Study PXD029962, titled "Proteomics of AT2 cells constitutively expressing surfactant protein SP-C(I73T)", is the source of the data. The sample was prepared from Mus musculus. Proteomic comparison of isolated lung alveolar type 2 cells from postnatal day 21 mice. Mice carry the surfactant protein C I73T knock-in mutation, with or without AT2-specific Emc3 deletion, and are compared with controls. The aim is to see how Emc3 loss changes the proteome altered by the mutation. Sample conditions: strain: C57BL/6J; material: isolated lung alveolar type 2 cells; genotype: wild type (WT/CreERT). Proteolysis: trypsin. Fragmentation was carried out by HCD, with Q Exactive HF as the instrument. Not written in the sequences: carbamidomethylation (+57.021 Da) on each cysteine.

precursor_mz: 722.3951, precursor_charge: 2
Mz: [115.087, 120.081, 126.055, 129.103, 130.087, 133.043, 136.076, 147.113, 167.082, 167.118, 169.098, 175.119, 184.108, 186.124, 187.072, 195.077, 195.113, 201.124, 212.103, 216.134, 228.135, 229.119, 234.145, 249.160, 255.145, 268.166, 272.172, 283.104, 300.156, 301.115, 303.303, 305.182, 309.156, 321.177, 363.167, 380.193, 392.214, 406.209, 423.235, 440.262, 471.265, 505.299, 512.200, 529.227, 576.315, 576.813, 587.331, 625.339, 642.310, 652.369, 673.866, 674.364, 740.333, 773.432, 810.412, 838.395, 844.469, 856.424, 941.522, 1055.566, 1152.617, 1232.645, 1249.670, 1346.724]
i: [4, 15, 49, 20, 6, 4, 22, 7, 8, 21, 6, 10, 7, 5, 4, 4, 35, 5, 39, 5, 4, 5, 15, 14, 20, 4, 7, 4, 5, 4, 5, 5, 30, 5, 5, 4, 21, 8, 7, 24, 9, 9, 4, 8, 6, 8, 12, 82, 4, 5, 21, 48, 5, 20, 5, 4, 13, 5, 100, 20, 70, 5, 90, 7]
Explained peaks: 941.522 is y9, 1249.670 is y12, 625.339 is y12++, 1152.617 is y11, 674.364 is y6, 212.103 is internal PN, 195.113 is b2, 309.156 is internal PPN, 440.262 is y4, 167.118 is a2, 673.866 is y13++, 255.145 is y2-NH3, 1055.566 is y10, 773.432 is y7, 120.081 is F immonium, 844.469 is y8, 587.331 is y5, 175.119 is y1, 471.265 is y9++, 576.813 is y11++, 406.209 is internal PPPN, 184.108 is internal PN-CO, 1346.724 is y13, 272.172 is y2, 423.235 is y4-NH3, 576.315 is internal PPNPAV, 169.098 is internal PA, 1232.645 is y12-NH3, 380.193 is internal PNPA, 268.166 is internal PAV
Top hit: PPPPNPAVSFPAPR
Conf.: confident
Modifications: none; Matched intensity: 73%; Cleavages seen: 12 of 13; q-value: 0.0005; Protein match: Protein MAL2 (Mal2, Q8BI08); Location: 8-21; Specificity: one end was not made by the enzyme; Residues the ladder does not order: P11-A12